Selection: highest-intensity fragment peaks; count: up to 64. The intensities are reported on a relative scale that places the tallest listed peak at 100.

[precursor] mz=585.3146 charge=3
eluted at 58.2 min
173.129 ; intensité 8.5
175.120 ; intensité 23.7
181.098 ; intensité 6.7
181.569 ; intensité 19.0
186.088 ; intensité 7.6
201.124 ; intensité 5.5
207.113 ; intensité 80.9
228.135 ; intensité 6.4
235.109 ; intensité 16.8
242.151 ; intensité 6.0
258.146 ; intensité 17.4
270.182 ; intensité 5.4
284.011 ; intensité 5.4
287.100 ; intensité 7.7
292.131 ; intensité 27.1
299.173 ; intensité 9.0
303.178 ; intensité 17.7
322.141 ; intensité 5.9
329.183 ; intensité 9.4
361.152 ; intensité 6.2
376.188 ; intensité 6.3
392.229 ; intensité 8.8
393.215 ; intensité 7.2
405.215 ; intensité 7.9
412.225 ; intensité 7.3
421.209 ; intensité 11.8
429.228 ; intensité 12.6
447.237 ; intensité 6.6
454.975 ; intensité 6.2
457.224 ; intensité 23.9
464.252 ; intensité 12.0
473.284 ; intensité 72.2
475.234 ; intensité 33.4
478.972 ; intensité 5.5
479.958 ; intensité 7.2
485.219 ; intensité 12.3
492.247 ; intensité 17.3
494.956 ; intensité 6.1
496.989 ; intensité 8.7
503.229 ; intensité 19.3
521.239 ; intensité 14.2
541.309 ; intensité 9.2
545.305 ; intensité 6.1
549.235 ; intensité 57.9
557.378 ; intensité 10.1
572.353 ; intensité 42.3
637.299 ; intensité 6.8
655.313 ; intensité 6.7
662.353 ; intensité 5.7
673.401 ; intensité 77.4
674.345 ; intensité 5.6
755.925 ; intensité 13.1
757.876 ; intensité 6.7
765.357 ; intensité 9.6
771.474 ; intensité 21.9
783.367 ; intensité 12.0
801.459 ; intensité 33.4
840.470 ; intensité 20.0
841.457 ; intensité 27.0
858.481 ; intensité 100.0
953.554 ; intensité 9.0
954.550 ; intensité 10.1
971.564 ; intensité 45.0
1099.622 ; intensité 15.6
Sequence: AYSGLYQLGQTVK[+42.0106]QR
P(correct): 0.99
Runners-up: none found
Mods: acetylation on K13
Matched intensity: 70%
Backbone bonds with an ion: 12 of 14
Organism: Saccharomyces cerevisiae
Order taken from the database: A1-Y2, G4-L5
Peak assignments:
- 858.481: y7
- 207.113: a2
- 673.401: y5
- 473.284: y3
- 971.564: y8
- 572.353: y4
- 801.459: y6
- 292.131: int. YQ
- 841.457: y7-17
- 175.120: y1
- 840.470: y7-18
- 303.178: y2
- 258.146: int. SGL
- 492.247: b5
- 235.109: b2
- 1099.622: y9
- 783.367: b7
- 464.252: a5
- 421.209: int. YSGL
- 954.550: y8-18 M+1
- 765.357: b7-18
- 329.183: int. QTV
- 541.309: y9-18(2+)
- 953.554: y8-18
- 299.173: int. K[+42.0106]Q
- 392.229: y6-18(2+)
- 173.129: int. TV-28
- 405.215: int. LYQ
- 186.088: int. GQ
- 637.299: b6-18
- 655.313: b6
- 361.152: b4-18
- 242.151: int. QL
- 322.141: b3
- 201.124: int. TV
- 270.182: int. VK[+42.0106]

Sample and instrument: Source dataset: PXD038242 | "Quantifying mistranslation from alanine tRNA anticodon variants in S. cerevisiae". Sample species: Saccharomyces cerevisiae. The sample: material: cells; medium: medium lacking leucine and uracil. Enzyme used for proteolysis: trypsin. For these measurements the instrument was Orbitrap Eclipse and fragmentation was done by HCD.